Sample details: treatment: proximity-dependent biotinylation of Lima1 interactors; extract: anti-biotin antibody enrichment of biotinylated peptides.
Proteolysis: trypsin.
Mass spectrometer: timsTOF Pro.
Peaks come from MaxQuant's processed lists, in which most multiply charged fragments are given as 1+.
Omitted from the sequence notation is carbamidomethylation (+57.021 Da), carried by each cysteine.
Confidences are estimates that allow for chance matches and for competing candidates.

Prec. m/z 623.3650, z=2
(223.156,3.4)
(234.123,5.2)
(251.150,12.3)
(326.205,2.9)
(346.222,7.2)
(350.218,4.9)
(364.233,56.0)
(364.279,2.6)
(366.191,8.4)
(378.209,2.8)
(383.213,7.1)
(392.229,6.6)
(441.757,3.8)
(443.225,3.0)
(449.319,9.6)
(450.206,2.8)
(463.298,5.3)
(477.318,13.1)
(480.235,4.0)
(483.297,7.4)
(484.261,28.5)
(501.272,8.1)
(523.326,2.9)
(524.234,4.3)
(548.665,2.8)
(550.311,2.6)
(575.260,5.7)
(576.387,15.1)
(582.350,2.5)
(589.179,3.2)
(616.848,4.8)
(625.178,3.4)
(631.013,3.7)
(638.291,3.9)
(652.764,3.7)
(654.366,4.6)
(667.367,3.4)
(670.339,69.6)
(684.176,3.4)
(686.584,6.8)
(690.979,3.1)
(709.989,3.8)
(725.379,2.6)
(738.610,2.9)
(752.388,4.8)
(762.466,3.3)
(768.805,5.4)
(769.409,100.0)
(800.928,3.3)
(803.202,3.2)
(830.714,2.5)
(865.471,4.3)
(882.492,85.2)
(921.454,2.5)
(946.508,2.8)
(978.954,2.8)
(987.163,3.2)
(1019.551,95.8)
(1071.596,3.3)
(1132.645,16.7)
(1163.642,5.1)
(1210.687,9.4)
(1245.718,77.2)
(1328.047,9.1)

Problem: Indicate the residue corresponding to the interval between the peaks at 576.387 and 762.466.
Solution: The spacing comes out at 186.079. That corresponds to tryptophan (W), residue mass 186.079.

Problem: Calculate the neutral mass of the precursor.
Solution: Result 1244.715 Da; calc: (m/z − 1.00728) × 2.

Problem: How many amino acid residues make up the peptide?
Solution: 10 residues.

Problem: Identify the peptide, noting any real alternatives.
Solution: LLHLVWTHAR (0.99)

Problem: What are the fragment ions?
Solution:
| m/z | ion |
|---|---|
| 223.156 | internal LH-CO |
| 251.150 | internal LH |
| 346.222 | b3-H2O |
| 350.218 | internal HLV |
| 364.233 | b3 |
| 366.191 | y3-NH3 |
| 383.213 | y3 |
| 449.319 | a4 |
| 463.298 | internal LHLV |
| 477.318 | b4 |
| 484.261 | y4 |
| 501.272 | y8-H2O^2 |
| 576.387 | b5 |
| 670.339 | y5 |
| 752.388 | y6-NH3 |
| 762.466 | b6 |
| 769.409 | y6 |
| 865.471 | y7-NH3 |
| 882.492 | y7 |
| 1019.551 | y8 |
| 1132.645 | y9 |
| 1245.718 | prec |